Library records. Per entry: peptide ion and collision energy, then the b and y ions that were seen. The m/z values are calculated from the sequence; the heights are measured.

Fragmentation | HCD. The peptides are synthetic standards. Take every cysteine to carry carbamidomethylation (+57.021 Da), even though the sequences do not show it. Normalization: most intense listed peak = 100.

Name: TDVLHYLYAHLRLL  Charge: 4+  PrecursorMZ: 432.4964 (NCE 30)
132.102 3 y(1)
217.082 14 b(2)
245.186 2 y(2)
283.650 1 b(5)²⁺
316.150 3 b(3)
326.219 35 y(5)²⁺
361.737 12 y(6)²⁺
401.287 16 y(3)
433.584 100 y(10)³⁺
443.269 20 y(7)²⁺
471.278 37 y(11)³⁺
499.811 15 y(8)²⁺
504.301 14 y(12)³⁺
514.371 49 y(4)
542.644 43 y(13)³⁺
566.293 1 b(5)
581.343 41 y(9)²⁺
649.872 52 y(10)²⁺
651.430 32 y(5)
706.414 16 y(11)²⁺
722.467 22 y(6)
842.441 1 b(7)
885.531 23 y(7)
998.615 14 y(8)
1161.678 11 y(9)

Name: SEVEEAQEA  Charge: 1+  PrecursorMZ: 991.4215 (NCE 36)
217.082 100 b(2)
219.098 3 y(2)
316.150 36 b(3)
347.156 5 y(3)
418.193 1 y(4)
445.193 16 b(4)
574.235 5 b(5)
645.273 2 b(6)

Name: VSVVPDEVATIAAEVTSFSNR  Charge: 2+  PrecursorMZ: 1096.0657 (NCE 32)
175.119 41 y(1)
187.108 36 b(2)
286.176 70 b(3)
376.194 10 y(3)
385.245 15 b(4)
523.262 9 y(4)
610.294 20 y(5)
711.342 22 y(6)
810.410 27 y(7)
896.472 9 b(9)
939.453 25 y(8)
953.481 8 y(18)²⁺
1010.490 55 y(9)
1081.527 100 y(10)
1194.611 29 y(11)
1295.659 39 y(12)
1366.696 48 y(13)
1465.765 15 y(14)
1594.807 13 y(15)
1806.887 97 y(17)

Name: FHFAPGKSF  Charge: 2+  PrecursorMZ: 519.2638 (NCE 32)
166.086 18 y(1)
253.118 21 y(2)
285.135 100 b(2)
381.213 7 y(3)
432.203 38 b(3)
436.724 7 b(8)²⁺
438.235 4 y(4)
445.730 19 y(8)²⁺
503.240 19 b(4)
535.287 65 y(5)
600.293 1 b(5)
606.325 19 y(6)
657.314 6 b(6)
753.393 15 y(7)
785.409 3 b(7)
872.441 2 b(8)
890.452 1 y(8)

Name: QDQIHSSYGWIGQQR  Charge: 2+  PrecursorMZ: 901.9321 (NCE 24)
175.119 29 y(1)
303.178 12 y(2)
372.151 50 b(3)
485.235 31 b(4)
488.258 63 y(4)
601.342 39 y(5)
622.294 46 b(5)
659.818 48 y(11)²⁺
709.326 32 b(6)
780.389 75 y(13)²⁺
787.421 14 y(6)
844.442 56 y(7)
959.422 14 b(8)
1007.506 16 y(8)
1094.538 45 y(9)
1181.570 100 y(10)
1315.607 30 b(11)
1318.629 68 y(11)

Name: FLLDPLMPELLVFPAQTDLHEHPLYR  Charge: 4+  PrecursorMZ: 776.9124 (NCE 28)
175.119 2 y(1)
261.160 14 b(2)
338.182 1 y(2)
374.244 3 b(3)
489.271 8 b(4)
526.267 23 y(13)³⁺
532.785 2 y(8)²⁺
548.319 6 y(4)
575.290 20 y(14)³⁺
586.324 2 b(5)
608.313 1 y(15)³⁺
640.823 2 y(10)²⁺
646.007 1 y(16)³⁺
685.378 3 y(5)
699.408 7 b(6)
704.852 3 y(11)²⁺
740.371 8 y(12)²⁺
759.067 11 y(19)³⁺
788.897 100 y(13)²⁺
802.747 2 y(20)³⁺
814.421 2 y(6)
830.448 18 b(7)
862.431 60 y(14)²⁺
872.793 8 y(22)³⁺
911.965 32 y(15)²⁺
951.480 2 y(7)
968.507 11 y(16)²⁺
1025.049 3 y(17)²⁺
1056.543 10 b(9)
1064.564 2 y(8)
1089.571 1 y(18)²⁺
1138.097 13 y(19)²⁺
1169.627 13 b(10)
1179.591 1 y(9)
1203.617 1 y(20)²⁺
1282.712 9 b(11)
1381.780 4 b(12)
1576.787 1 y(13)

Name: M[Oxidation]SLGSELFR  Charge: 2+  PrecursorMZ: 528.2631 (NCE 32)
175.119 8 y(1)
235.075 27 b(2)
322.187 8 y(2)
348.159 14 b(3)
405.180 1 b(4)
435.271 12 y(3)
564.314 10 y(4)
651.346 22 y(5)
708.367 100 y(6)
821.452 42 y(7)
908.484 21 y(8)

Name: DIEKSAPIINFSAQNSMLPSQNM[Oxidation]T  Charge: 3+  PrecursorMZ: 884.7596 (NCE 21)
381.144 9 y(3)
541.298 8 b(10)²⁺
614.832 5 b(11)²⁺
644.325 13 b(6)
693.287 100 y(6)
806.371 23 y(7)
814.918 14 b(15)²⁺
854.462 12 b(8)
858.434 26 b(16)²⁺
923.954 21 b(17)²⁺
967.546 11 b(9)
980.496 36 b(18)²⁺
1081.589 7 b(10)

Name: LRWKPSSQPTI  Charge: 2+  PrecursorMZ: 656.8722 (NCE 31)
132.102 1 y(1)
233.150 18 y(2)
270.192 7 b(2)
330.202 74 y(3)
341.213 1 b(5)²⁺
456.272 4 b(3)
458.261 1 y(4)
492.275 13 b(8)²⁺
540.801 10 b(9)²⁺
584.367 32 b(4)
591.325 16 b(10)²⁺
600.330 9 y(10)²⁺
681.419 4 b(5)
729.378 10 y(7)
768.452 3 b(6)
855.484 9 b(7)
983.542 100 b(8)
1043.552 2 y(9)

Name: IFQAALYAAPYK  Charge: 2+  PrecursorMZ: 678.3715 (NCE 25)
147.113 5 y(1)
261.160 49 b(2)
310.176 4 y(2)
356.687 1 y(6)²⁺
389.218 51 b(3)
407.229 64 y(3)
413.229 1 y(7)²⁺
448.747 1 y(8)²⁺
460.255 21 b(4)
478.266 43 y(4)
531.293 24 b(5)
548.295 25 y(10)²⁺
549.303 36 y(5)
621.830 15 y(11)²⁺
644.377 12 b(6)
712.366 71 y(6)
807.440 5 b(7)
825.451 59 y(7)
878.477 7 b(8)
896.488 74 y(8)
949.514 6 b(9)
967.525 100 y(9)
1095.583 78 y(10)
1209.630 1 b(11)
1242.652 13 y(11)

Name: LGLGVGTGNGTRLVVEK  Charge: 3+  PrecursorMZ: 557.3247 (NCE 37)
147.113 100 y(1)
171.113 77 b(2)
276.155 52 y(2)
341.218 17 b(4)
375.224 33 y(3)
536.809 19 y(10)²⁺
587.333 21 y(11)²⁺
615.844 75 y(12)²⁺
665.378 20 y(13)²⁺
693.889 57 y(14)²⁺
778.941 11 y(16)²⁺
901.547 14 y(8)
1015.589 11 y(9)
1072.611 33 y(10)
1173.659 10 y(11)
1230.680 40 y(12)

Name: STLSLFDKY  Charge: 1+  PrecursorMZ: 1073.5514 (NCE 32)
182.081 8 y(1)
189.087 45 b(2)
302.171 40 b(3)
310.176 85 y(2)
389.203 100 b(4)
425.203 49 y(3)
502.287 18 b(5)
572.271 67 y(4)
649.356 6 b(6)
685.356 20 y(5)
764.383 7 b(7)
772.388 27 y(6)
885.472 8 y(7)
986.519 2 y(8)

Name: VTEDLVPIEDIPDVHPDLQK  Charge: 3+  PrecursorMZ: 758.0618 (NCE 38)
138.089 3 y(2)²⁺
147.113 12 y(1)
201.123 54 b(2)
275.171 7 y(2)
330.166 10 b(3)
388.255 14 y(3)
418.735 2 y(7)²⁺
445.193 33 b(4)
476.248 2 y(8)²⁺
503.282 10 y(4)
524.775 12 y(9)²⁺
558.277 20 b(5)
581.317 3 y(10)²⁺
600.335 100 y(5)
657.345 4 b(6)
737.394 20 y(6)
808.420 4 y(14)²⁺
836.462 25 y(7)
951.489 5 y(8)
1048.542 70 y(9)
1161.626 8 y(10)
1276.653 7 y(11)
1405.696 14 y(12)
1518.780 3 y(13)
1615.833 5 y(14)